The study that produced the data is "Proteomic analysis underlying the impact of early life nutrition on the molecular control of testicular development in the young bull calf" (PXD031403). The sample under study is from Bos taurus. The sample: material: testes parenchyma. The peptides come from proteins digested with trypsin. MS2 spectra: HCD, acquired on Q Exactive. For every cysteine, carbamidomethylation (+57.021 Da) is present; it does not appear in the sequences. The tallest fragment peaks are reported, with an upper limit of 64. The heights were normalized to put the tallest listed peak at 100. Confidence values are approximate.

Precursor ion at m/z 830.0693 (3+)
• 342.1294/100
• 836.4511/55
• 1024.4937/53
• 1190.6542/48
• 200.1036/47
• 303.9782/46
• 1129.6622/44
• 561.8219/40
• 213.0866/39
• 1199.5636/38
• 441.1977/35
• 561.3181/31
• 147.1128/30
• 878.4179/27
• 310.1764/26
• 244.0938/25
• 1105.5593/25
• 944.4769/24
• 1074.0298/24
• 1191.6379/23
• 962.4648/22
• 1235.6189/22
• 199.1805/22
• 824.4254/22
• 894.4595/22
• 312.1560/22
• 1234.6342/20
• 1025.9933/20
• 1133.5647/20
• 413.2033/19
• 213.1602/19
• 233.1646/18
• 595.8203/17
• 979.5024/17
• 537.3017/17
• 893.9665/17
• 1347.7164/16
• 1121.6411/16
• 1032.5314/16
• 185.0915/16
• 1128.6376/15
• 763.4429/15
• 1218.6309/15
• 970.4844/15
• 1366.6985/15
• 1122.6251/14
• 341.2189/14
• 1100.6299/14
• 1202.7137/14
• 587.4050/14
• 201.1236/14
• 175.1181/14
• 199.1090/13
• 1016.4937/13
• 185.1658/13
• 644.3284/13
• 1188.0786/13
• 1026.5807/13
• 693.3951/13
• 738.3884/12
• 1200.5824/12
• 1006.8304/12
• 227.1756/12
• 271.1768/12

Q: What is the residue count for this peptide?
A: Peptide length = 22 residues.

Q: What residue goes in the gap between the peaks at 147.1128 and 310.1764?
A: With a residue mass of 163.0633, tyrosine (Y) matches the gap of 163.0636.

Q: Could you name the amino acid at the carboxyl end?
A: The residue is lysine (K).

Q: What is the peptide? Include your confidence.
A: {"DPEVCTDPVQLTTHAMGVNIYK": 0.99}

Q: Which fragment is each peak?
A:
mz,ion
147.1128,y1
185.0915,a2
213.0866,b2
310.1764,y2
312.1560,int. DPV
341.2189,int. VQL
342.1294,b3
413.2033,a4
441.1977,b4
537.3017,y4
693.3951,y6
738.3884,y13(2+)
824.4254,y7
836.4511,y15(2+)
893.9665,y16(2+)
944.4769,y17(2+)
1024.4937,y18(2+)
1032.5314,y9
1074.0298,y19(2+)
1133.5647,y10
1234.6342,y11
1347.7164,y12

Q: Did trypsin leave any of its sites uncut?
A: No missed sites.